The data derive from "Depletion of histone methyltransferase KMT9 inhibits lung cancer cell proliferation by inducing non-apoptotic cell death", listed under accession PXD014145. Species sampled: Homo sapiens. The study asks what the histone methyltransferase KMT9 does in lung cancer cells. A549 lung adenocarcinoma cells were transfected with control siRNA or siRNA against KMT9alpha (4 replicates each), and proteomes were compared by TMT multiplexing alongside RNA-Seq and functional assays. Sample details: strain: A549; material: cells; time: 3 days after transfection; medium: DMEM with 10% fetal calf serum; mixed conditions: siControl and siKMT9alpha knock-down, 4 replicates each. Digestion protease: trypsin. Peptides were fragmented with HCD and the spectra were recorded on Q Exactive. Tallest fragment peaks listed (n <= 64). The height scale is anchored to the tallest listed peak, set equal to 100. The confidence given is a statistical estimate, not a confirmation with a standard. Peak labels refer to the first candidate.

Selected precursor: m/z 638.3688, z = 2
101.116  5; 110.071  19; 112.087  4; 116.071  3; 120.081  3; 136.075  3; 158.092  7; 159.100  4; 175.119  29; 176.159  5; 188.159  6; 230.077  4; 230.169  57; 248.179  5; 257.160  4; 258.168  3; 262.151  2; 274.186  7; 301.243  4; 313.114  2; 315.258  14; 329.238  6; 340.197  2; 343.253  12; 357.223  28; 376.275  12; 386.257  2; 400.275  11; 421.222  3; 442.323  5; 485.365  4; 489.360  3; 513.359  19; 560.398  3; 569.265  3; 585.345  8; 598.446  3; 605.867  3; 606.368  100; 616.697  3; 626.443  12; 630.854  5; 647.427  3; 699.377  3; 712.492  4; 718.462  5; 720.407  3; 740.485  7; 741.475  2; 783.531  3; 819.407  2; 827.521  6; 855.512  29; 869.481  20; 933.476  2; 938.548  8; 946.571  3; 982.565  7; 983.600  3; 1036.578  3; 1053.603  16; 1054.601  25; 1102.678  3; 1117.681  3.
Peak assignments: 606.368: parent-64^2, 230.169: whole tag, 175.119: y1, 855.512: b6, 357.223: y3-64, 869.481: y8-64, 513.359: b3, 315.258: a1, 343.253: b1, 626.443: b4, 400.275: b2, 938.548: b7-64, 158.092: y1-17, 740.485: b5, 274.186: y2, 827.521: a6, 485.365: a3, 257.160: y2-17, 112.087: imm. R-17, 712.492: a5, 421.222: y3, 598.446: a4, 699.377: y6-64, 933.476: y8
Candidate peptides: {"[TMT6plex]-IGLINDM[Oxidation]VR": "99%"}
Chemical formula: C52[13C]4H99N14[15N]O16S
Calculated monoisotopic mass: 1274.7219 Da
Error: +0.9 ppm
Matched intensity: 66%
Source protein: Eukaryotic translation initiation factor 3 subunit A (EIF3A, Q14152)
Taxon: Homo sapiens
Stretches of unproven order: none